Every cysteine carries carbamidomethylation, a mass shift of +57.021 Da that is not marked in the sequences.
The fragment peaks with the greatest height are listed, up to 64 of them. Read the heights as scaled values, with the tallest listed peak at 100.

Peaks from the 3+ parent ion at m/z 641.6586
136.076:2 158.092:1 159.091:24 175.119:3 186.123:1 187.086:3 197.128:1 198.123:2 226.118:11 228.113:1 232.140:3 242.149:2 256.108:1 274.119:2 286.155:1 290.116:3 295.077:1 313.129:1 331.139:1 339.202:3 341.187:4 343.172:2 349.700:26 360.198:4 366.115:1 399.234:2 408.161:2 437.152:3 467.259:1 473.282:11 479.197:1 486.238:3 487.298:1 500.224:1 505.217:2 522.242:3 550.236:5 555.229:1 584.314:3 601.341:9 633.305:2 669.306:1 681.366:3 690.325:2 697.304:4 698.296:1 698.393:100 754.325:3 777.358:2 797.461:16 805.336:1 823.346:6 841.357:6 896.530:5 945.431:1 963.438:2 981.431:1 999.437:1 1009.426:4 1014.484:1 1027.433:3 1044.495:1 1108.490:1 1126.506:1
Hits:
#1 AAM[Oxidation]M[Oxidation]LFGSWVVPQIQGR - 99%
Calculated mass: 1921.9543 Da
Matched intensity: 94%
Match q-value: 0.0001
Protein's organism: Thermoclostridium stercorarium
What each peak is:
ion	m/z
y(1)-NH3	158.092
imm W	159.091
y(1)	175.119
internal VP	197.128
b(3)-CH4SO	226.118
y(2)	232.140
internal QI	242.149
internal SW-H2O	256.108
internal SW	274.119
internal WV	286.155
b(3)	290.116
internal M[Oxidation]M[Oxidation]	295.077
internal GSW-H2O	313.129
internal GSW	331.139
internal PQI	339.202
y(6)-NH3^2+	341.187
y(3)-NH3	343.172
y(6)^2+	349.700
y(3)	360.198
internal AM[Oxidation]M[Oxidation]	366.115
y(7)^2+	399.234
internal M[Oxidation]M[Oxidation]L	408.161
b(4)	437.152
internal PQIQ	467.259
y(4)	473.282
internal AM[Oxidation]M[Oxidation]L	479.197
b(5)-CH4SO	486.238
a(5)	522.242
b(5)	550.236
internal M[Oxidation]M[Oxidation]LF	555.229
y(5)-NH3	584.314
y(5)	601.341
b(6)-CH4SO	633.305
a(6)	669.306
y(6)-NH3	681.366
b(7)-CH4SO	690.325
b(6)	697.304
y(6)	698.393
b(7)	754.325
b(8)-CH4SO	777.358
y(7)	797.461
b(8)-H2O	823.346
b(8)	841.357
y(8)	896.530
b(9)-CH4SO	963.438
a(9)	999.437
b(9)-H2O	1009.426
b(9)	1027.433
b(10)-H2O	1108.490
b(10)	1126.506

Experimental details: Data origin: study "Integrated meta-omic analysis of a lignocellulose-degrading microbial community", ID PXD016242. Experimental condition: organism: SEM1b microbial consortium (Ruminiclostridium thermocellum, Coprothermobacter proteolyticus, Methanothermobacter thermautotrophicus and others); material: cells from culture; medium: spruce cellulose medium; time: 18 h. Enzyme used for proteolysis: trypsin. MS/MS on Q Exactive, fragmentation by HCD.